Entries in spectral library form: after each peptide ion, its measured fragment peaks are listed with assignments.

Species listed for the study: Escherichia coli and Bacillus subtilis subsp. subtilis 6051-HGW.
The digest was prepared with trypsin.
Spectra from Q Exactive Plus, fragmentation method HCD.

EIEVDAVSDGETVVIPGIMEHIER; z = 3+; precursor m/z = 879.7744
* 183.113 4
* 197.129 14
* 215.139 26 "a2"
* 225.123 10 "b2-H2O"
* 229.118 4 "internal EV"
* 243.134 12 "b2"
* 286.140 5 "internal VDA"
* 326.134 5 "internal EVD-H2O"
* 344.145 4 "internal EVD"
* 354.166 13 "b3-H2O"
* 369.177 4
* 372.176 14 "b3"
* 389.131 3 "internal SDGE"
* 415.184 5 "internal EVDA"
* 425.241 4
* 453.235 5 "b4-H2O"
* 472.169 3
* 541.276 20 "y9 2+"
* 544.227 3
* 554.307 4 "y4"
* 568.260 7 "b5-H2O"
* 571.236 7
* 586.271 3 "b5"
* 589.248 4
* 639.301 6 "b6-H2O"
* 657.311 7 "b6"
* 670.302 7
* 688.319 6
* 756.380 4 "b7"
* 783.388 3
* 801.401 3
* 814.384 6 "y6"
* 941.469 3 "y17 2+"
* 984.495 4 "y8"
* 1081.546 100 "y9"
* 1084.031 3 "y20 2+"
* 1194.630 21 "y10"
* 1293.697 21 "y11"
* 1392.759 6 "y12"
* 1493.798 4 "y13"
Estimated confidence: firm, 99%

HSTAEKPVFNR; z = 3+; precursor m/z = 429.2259
* 60.045 2 "Imm-S"
* 70.066 31 "Imm-P"
* 72.081 10 "Imm-V"
* 73.048 15
* 84.045 3 "Imm-E-H2O"
* 84.076 3
* 84.081 66 "Imm-K-NH3"
* 86.097 16
* 96.775 7
* 96.780 2
* 101.108 2 "Imm-K"
* 102.056 3 "Imm-E"
* 110.072 53 "Imm-H"
* 129.102 100
* 131.081 8
* 149.045 12
* 159.076 3
* 169.134 16
* 175.119 15 "y1"
* 197.129 4
* 197.165 8
* 207.087 3 "b2-H2O"
* 225.043 2
* 225.098 15 "b2"
* 240.135 11
* 242.114 3
* 272.135 2 "y2-NH3"
* 316.678 23 "y5 2+"
* 326.146 3 "b3"
* 341.018 39
* 359.028 32
* 375.234 9
* 397.183 8 "b4"
* 420.751 8
* 436.232 18 "y3"
* 487.295 3
* 526.221 7 "b5"
* 535.295 7 "y4"
* 616.336 13
* 632.352 16 "y5"
Estimated confidence: firm, 99%

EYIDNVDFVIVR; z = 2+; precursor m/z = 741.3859
* 102.056 3 "a1"
* 119.621 5
* 129.103 3
* 136.076 20 "Imm-Y"
* 175.119 23 "y1"
* 199.071 4
* 201.124 4 "internal ID-CO"
* 202.086 4
* 229.118 13 "internal ID"
* 230.078 7 "internal DN"
* 247.108 28
* 249.160 6
* 265.118 89 "a2"
* 274.187 19 "y2"
* 275.102 20 "b2-H2O"
* 293.113 56 "b2"
* 329.146 4 "internal DNV"
* 343.160 13 "internal IDN"
* 360.192 10
* 387.271 25 "y3"
* 388.186 12 "b3-H2O"
* 457.207 4
* 486.339 19 "y4"
* 503.213 6 "b4-H2O"
* 590.245 4
* 617.253 4 "b5-H2O"
* 618.243 6 "b5-NH3"
* 633.408 45 "y5"
* 671.302 4
* 716.326 11 "b6-H2O"
* 717.313 4 "b6-NH3"
* 748.435 98 "y6"
* 758.416 4
* 847.503 29 "y7"
* 944.510 3
* 961.545 42 "y8"
* 1059.548 9 "y9-NH3"
* 1076.573 100 "y9"
* 1087.538 7
* 1189.656 38 "y10"
Estimated confidence: firm, 99%